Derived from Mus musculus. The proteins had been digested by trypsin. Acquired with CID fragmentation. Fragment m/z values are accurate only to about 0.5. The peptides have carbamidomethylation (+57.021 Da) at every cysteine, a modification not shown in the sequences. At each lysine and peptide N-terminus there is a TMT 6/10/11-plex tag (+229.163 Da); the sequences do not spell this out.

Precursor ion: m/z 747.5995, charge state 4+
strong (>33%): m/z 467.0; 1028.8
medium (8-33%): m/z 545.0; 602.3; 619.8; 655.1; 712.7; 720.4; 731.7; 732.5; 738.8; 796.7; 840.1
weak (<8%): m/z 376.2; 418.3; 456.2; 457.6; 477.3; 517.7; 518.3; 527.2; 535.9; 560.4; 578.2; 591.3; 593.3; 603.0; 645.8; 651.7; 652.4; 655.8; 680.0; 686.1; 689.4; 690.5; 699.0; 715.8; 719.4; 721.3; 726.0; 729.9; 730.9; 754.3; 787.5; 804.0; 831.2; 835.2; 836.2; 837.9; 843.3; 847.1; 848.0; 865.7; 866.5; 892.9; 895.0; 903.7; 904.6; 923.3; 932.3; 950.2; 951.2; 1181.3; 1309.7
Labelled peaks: 376.2: y1, 477.3: y2, 467.0: y6²⁺, 545.0: y7²⁺, 602.3: y8²⁺, 796.7: y11²⁺, 840.1: y12²⁺, 689.4: b4, 836.2: b5, 619.8: b9²⁺, 1309.7: b10, 699.0: b11²⁺, 843.3: b13²⁺, 892.9: b14²⁺, 1028.8: b16²⁺, 720.4: y4-H2O, 895.0: y14-H2O²⁺, 754.3: b12-H2O²⁺
Rank 1: EDSQFSEEGASECVDRPPCTTK
Probability: 99%
Runners-up: n/a
Modifications: only the fixed ones
Formula: C117[13C]8H197N31[15N]2O47S2
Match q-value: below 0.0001
Observed mass: 2986.369 Da
Order not fixed by the main ion series: E1-Q4, S6-G9, E12-C13, P17-T20